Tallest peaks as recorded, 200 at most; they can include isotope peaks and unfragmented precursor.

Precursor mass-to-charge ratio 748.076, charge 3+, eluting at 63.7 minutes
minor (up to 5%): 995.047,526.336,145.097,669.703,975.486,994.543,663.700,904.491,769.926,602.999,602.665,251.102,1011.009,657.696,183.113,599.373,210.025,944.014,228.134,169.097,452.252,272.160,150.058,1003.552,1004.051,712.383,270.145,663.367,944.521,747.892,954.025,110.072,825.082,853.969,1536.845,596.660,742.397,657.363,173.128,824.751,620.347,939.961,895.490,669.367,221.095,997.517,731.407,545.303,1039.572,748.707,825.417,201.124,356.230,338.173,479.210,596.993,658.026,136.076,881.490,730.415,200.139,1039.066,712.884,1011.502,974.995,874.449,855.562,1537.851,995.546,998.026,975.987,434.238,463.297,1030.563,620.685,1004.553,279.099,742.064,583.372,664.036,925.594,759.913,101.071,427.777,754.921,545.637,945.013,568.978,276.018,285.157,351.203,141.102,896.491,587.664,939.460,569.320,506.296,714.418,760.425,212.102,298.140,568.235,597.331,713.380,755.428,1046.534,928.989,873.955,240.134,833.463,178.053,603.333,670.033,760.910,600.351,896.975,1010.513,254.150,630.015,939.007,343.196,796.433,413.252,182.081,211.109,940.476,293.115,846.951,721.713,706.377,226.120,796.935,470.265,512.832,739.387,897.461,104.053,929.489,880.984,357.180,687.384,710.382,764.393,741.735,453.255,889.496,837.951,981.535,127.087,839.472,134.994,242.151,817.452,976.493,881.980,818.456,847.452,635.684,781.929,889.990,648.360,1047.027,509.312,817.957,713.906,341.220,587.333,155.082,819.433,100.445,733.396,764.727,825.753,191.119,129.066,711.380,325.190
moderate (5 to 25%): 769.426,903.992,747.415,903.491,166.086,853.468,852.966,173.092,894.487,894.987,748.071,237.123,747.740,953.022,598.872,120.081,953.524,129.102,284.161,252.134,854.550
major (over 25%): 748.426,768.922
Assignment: VQEKTKHKSEVEIPATVTAF
How sure: 0.90
Modified residues: none | Chemical formula: C100H164N26O32 | Explained intensity: 45% | Neutral mass: 2241.206 Da | Order not fixed by the main ion series: V1-Q2, K4-K6, H7-E12
Identified fragments: 166.086 is y1 +F, 237.123 is y2 +A, 338.173 is y3 +T, 706.377 is y7, 228.134 is b2 +VQ, 357.180 is b3 +E, 714.418 is b6 +KTK, 712.383 is b12^2+, 1536.845 is b13 +I, 768.922 is b13^2+, 817.452 is b14^2+ +P, 852.966 is b15^2+ +A, 903.491 is b16^2+ +T, 953.022 is b17^2+ +V, 1003.552 is b18^2+ +T, 1039.066 is b19^2+ +A, 211.109 is b2-NH3, 833.463 is b7-H2O, 759.913 is b13-H2O^2+, 894.487 is b16-H2O^2+, 944.014 is b17-H2O^2+, 994.543 is b18-H2O^2+, 1030.563 is b19-NH3^2+, 200.139 is a2, 742.064 is p-H2O^3+, 742.397 is p-NH3^3+, 748.071 is p^3+, 141.102 is int PA-CO, 145.097 is int AT-CO, 155.082 is int AT-H2O, 169.097 is int PA, 173.092 is int AT, 173.128 is int TV-CO, 183.113 is int TV-H2O, 201.124 is int TV, 252.134 is int PAT-H2O, 254.150 is int ATV-H2O, 270.145 is int PAT, 272.160 is int ATV, 101.071 is immonium Q, 110.072 is immonium H, 120.081 is immonium F, 712.884 is b12^2+ isotope, 713.380 is b12^2+ 2nd isotope, 769.426 is b13^2+ isotope, 769.926 is b13^2+ 2nd isotope, 817.957 is b14^2+ isotope, 818.456 is b14^2+ 2nd isotope, 853.468 is b15^2+ isotope, 853.969 is b15^2+ 2nd isotope, 894.987 is b16-H2O^2+ isotope, 895.490 is b16-H2O^2+ 2nd isotope, 903.992 is b16^2+ isotope, 904.491 is b16^2+ 2nd isotope, 944.521 is b17-H2O^2+ isotope, 953.524 is b17^2+ isotope, 954.025 is b17^2+ 2nd isotope, 995.047 is b18-H2O^2+ isotope, 995.546 is b18-H2O^2+ 2nd isotope, 1004.051 is b18^2+ isotope, 1004.553 is b18^2+ 2nd isotope, 1039.572 is b19^2+ isotope, 1537.851 is b13 isotope

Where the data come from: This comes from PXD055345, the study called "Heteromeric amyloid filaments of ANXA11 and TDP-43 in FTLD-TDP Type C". Organism(s): Homo sapiens. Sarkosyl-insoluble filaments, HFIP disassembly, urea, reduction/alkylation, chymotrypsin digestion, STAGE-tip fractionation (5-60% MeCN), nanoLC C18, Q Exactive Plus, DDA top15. Sample conditions: material: prefrontal cortex, sarkosyl-insoluble filament extract; clinical group: FTLD-TDP type C; extract: sarkosyl-insoluble, chymotrypsin digest; fraction: 3. The digesting enzyme was chymotrypsin. The instrument was Q Exactive Plus, and the fragmentation method was HCD.